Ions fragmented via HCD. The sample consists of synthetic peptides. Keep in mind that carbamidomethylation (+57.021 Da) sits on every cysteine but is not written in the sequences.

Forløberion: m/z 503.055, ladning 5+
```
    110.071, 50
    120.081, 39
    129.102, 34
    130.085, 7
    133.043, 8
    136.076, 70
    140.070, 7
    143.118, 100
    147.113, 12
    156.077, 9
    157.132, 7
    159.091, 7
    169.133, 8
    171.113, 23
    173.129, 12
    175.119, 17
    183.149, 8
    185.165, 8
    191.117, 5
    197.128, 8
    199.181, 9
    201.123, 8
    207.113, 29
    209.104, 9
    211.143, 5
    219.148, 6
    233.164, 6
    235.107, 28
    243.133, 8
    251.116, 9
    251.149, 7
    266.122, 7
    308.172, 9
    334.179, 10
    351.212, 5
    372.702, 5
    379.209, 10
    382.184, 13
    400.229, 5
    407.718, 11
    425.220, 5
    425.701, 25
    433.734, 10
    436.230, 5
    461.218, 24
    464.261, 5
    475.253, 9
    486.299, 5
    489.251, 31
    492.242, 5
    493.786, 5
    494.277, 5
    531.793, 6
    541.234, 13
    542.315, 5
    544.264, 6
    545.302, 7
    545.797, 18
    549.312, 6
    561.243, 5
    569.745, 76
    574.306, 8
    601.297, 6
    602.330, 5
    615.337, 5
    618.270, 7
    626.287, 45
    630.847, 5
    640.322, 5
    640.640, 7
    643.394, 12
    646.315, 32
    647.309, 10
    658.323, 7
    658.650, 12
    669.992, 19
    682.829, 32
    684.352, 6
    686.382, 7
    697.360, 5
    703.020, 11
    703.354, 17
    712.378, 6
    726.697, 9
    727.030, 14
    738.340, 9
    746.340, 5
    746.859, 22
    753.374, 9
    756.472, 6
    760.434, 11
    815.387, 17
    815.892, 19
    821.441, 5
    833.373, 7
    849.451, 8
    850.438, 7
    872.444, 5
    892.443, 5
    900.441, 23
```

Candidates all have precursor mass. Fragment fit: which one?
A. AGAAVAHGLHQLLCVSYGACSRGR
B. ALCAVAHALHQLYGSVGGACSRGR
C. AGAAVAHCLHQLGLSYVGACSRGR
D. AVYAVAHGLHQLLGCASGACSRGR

D (AVYAVAHGLHQLLGCASGACSRGR). Ion matches (b and y): 3 for A, 4 for B, 4 for C and 21 for D.

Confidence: firm, 99%
Assigned peaks: 110.071 -> H immonium, 130.085 -> y3³⁺, 133.043 -> C(cam) immonium, 136.076 -> Y immonium, 143.118 -> a2, 171.113 -> b2, 175.119 -> y1, 207.113 -> internal YA-CO, 209.104 -> internal AH, 235.107 -> internal YA, 251.149 -> internal LH, 266.122 -> internal HQ, 308.172 -> internal VAH, 334.179 -> b3, 379.209 -> internal LHQ, 382.184 -> y7²⁺, 425.701 -> y8²⁺, 436.230 -> internal GLHQ, 461.218 -> y9²⁺, 541.234 -> y10²⁺, 569.745 -> y11²⁺, 574.306 -> b11²⁺, 626.287 -> y12²⁺, 630.847 -> b12²⁺, 646.315 -> y18³⁺, 669.992 -> y19³⁺, 682.829 -> y13²⁺, 703.020 -> y20³⁺, 703.354 -> y20³⁺ iso1, 712.378 -> b7, 726.697 -> y21³⁺, 727.030 -> y21³⁺ iso1, 738.340 -> y14-NH3²⁺, 746.340 -> y7-NH3, 746.859 -> y14²⁺, 815.387 -> y15²⁺, 815.892 -> y15²⁺ iso1, 833.373 -> y8-NH3, 900.441 -> y17²⁺